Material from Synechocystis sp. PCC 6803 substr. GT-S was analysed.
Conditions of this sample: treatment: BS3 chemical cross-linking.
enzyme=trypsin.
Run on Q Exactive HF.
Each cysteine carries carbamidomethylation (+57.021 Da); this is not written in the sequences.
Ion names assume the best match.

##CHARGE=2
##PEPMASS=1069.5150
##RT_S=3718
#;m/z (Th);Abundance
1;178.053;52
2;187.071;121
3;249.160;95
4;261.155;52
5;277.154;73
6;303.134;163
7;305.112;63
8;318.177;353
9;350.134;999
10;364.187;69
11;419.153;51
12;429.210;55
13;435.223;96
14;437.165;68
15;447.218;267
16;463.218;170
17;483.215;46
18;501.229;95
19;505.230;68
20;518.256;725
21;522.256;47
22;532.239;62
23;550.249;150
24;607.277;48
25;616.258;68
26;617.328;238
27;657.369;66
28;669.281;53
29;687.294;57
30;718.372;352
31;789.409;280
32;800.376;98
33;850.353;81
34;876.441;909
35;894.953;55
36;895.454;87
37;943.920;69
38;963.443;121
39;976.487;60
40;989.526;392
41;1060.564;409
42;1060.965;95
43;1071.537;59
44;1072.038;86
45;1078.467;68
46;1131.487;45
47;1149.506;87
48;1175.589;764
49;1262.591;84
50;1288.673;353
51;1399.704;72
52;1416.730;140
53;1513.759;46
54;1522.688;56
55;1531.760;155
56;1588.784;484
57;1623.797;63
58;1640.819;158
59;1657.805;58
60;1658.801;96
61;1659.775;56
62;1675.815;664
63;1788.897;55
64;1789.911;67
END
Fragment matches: 261.155 y2 +NK, 318.177 y3 +G, 447.218 y4 +E, 518.256 y5 +A, 617.328 y6 +V, 718.372 y7 +T, 789.409 y8 +A, 876.441 y9 +S, 989.526 y10 +L, 1060.564 y11 +A, 1175.589 y12 +D, 1288.673 y13 +L, 1416.730 y14 +Q, 1531.760 y15 +S(fo), 1588.784 y16 +G, 1675.815 y17 +S, 1788.897 y18 +L, 894.953 y18^2, 976.487 y19^2 +Y, 187.071 b2 +GE, 350.134 b3 +Y, 463.218 b4 +L, 550.249 b5 +S, 607.277 b6 +G, 850.353 b8 +S(fo)Q, 963.443 b9 +L, 1078.467 b10 +D, 1149.506 b11 +A, 1262.591 b12 +L, 429.210 y4-H2O, 501.229 y5-NH3, 1399.704 y14-NH3, 1513.759 y15-H2O, 1657.805 y17-H2O, 532.239 b5-H2O, 1131.487 b11-H2O, 435.223 a4, 522.256 a5, 249.160 int YL-CO, 277.154 int YL, 364.187 int YLS, 895.454 y18^2 M+1, 1658.801 y17-H2O M+1, 1789.911 y18 M+1
Call: GEYLSGS(fo)QLDALSATVAEGNK (90%)
PTMs: formylation on S7
Monoisotopic mass: 2137.0175 Da
Error: -1.0 ppm
Matched intensity: 87%
Bonds covered: 18 of 20
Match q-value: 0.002
Protein: C-phycocyanin beta subunit (cpcB, Q54714)
Residues: 16-36
Taxon: Synechocystis sp.
Neutral mass: 2137.015 Da
Residues the ladder does not order: G1-E2, N20-K21